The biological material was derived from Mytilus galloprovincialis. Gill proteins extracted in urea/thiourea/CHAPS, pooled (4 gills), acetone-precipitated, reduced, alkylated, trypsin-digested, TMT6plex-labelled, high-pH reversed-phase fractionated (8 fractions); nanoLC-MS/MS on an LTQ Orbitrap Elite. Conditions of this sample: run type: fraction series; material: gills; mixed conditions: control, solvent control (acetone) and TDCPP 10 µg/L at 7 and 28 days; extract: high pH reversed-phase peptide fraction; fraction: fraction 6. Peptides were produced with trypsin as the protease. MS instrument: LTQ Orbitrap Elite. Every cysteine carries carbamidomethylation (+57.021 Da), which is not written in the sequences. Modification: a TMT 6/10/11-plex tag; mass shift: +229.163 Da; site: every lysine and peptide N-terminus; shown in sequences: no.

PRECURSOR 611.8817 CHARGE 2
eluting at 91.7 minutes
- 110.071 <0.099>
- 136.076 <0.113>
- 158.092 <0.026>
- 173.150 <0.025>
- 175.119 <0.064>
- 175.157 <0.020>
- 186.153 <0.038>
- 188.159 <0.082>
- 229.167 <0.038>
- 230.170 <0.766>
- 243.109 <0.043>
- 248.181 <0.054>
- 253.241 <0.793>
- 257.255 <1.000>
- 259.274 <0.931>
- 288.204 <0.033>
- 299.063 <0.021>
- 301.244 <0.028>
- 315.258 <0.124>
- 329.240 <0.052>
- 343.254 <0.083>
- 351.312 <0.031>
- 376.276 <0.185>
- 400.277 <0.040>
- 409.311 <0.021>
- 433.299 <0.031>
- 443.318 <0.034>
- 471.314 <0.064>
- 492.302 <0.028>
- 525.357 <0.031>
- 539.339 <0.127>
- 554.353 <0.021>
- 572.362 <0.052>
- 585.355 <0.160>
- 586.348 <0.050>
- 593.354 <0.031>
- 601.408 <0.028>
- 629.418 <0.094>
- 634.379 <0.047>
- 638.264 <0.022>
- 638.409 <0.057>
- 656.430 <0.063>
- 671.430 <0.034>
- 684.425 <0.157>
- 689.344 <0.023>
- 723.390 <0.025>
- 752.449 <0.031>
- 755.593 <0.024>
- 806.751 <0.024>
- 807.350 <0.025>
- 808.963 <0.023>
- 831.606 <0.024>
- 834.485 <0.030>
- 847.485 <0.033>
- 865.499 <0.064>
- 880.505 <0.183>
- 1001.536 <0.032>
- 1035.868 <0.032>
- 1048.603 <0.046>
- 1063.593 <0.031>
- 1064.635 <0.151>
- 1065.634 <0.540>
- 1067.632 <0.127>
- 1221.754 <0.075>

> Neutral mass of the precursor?
Subtract 1.00728 from the m/z and multiply the result by 2: 1221.749 Da.

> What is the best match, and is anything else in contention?
IGANVYK, very strong, 99%

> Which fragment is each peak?
whole tag at 230.170; y1 at 376.276; y6 at 880.505; b4 at 585.355; b5 at 684.425; y2 at 539.339; a1 at 315.258; Imm-Y at 136.076; b1 at 343.254; b3 at 471.314; a5 at 656.430; y3 at 638.409; b2 at 400.277; a3 at 443.318; b6 at 847.485; y4 at 752.449

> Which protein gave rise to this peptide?
Outer membrane protein insertion porin family (MGAL_10B019487, A0A8B6BL78), residues 43 to 49.

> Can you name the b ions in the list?
b1, b2, b3, b4, b5 and b6.